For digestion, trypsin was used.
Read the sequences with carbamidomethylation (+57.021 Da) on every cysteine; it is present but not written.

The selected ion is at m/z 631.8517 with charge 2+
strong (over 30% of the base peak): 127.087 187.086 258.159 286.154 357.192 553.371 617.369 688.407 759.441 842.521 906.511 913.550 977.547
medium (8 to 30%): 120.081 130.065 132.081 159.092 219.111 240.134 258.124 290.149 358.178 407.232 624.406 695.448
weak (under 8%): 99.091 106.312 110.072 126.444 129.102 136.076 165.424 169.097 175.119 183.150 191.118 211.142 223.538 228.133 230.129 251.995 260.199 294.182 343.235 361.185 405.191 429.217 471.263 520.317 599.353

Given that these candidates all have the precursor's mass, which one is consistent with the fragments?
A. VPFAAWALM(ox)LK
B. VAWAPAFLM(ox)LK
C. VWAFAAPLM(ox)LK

It is C, VWAFAAPLM(ox)LK. Match counts for b and y ions: 3 for A, 5 for B and 10 for C.

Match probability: 99%
Peak annotations:
- 120.081: Imm-F
- 129.102: y1-18
- 159.092: Imm-W
- 169.097: AP internal
- 183.150: PL-28 internal
- 191.118: AF-28 internal
- 211.142: PL internal
- 219.111: AF internal
- 230.129: WA-28 internal
- 240.134: AAP internal
- 258.124: WA internal
- 258.159: a2
- 260.199: y2
- 286.154: b2
- 290.149: AFA internal
- 343.235: y3-64
- 357.192: b3
- 358.178: PLM(ox) internal
- 361.185: AFAA internal
- 405.191: WAF internal
- 407.232: y3
- 429.217: APLM(ox) internal
- 471.263: PLM(ox)L internal
- 520.317: y4
- 553.371: y5-64
- 617.369: y5
- 624.406: y6-64
- 688.407: y6
- 695.448: y7-64
- 759.441: y7
- 906.511: y8
- 913.550: y9-64
- 977.547: y9